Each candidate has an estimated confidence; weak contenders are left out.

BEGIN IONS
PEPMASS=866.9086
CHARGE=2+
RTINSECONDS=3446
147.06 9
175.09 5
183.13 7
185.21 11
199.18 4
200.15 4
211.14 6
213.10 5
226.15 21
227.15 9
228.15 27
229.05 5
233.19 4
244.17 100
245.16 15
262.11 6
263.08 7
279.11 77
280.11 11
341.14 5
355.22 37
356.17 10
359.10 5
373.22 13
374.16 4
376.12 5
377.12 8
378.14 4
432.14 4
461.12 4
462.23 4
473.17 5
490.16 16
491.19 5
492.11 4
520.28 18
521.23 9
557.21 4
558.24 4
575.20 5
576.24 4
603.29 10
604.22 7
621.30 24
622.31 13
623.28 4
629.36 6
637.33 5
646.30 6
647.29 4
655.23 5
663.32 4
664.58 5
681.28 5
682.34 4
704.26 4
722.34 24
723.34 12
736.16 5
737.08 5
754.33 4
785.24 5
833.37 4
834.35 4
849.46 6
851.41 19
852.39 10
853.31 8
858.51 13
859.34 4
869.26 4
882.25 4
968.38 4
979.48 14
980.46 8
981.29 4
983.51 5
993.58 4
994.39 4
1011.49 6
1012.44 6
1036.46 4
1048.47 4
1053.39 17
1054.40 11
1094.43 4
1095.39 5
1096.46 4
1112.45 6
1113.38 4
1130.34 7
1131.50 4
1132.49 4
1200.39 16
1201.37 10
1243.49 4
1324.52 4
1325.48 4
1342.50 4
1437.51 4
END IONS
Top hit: LNFDLC(triox)KETTFEPK, probability 90%
Modified residues: trioxidation on C6
Formula: C76H117N17O27S
Calculated monoisotopic mass: 1731.8026 Da
Mass error: +0.1 ppm
Backbone bonds with an ion: 11 of 13
Protein: Myosin-binding protein C, slow-type (MYBPC1, Q00872)
Neutral mass: 1731.803 Da
Stretches of unproven order: L1-N2, F3-D4
Peak identities: 147.06: y1; 244.17: y2; 373.22: y3; 520.28: y4; 621.30: y5; 722.34: y6; 851.41: y7; 979.48: y8; 1243.49: y10; 228.15: b2; 490.16: b4; 603.29: b5; 754.33: b6; 1011.49: b8; 226.15: y2-H2O; 355.22: y3-H2O; 704.26: y6-H2O; 833.37: y7-H2O; 211.14: b2-NH3; 473.17: b4-NH3; 1094.43: b9-H2O; 1095.39: b9-NH3; 1342.50: b11-H2O; 462.23: a4; 374.16: y3 iso1; 491.19: b4 iso1; 723.34: y6 iso1; 852.39: y7 iso1; 980.46: y8 iso1; 1096.46: b9-NH3 iso1

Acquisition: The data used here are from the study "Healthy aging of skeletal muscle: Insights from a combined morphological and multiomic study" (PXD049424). Material from Homo sapiens was analysed. Label-free proteomic profiling of healthy human skeletal muscle biopsies from two groups, to describe molecular differences in muscle under physiological conditions. The proteomes of the two groups were compared as part of a combined morphological, transcriptomic and proteomic study. The sample: material: skeletal muscle biopsy; clinical group: healthy (no neuromuscular disorder); extract: whole tissue protein lysate, tryptic digest. Digest: trypsin. Instrument used: Orbitrap Fusion Lumos. Fragmentation used: HCD. Expect fragment mass errors of up to 0.5 m/z.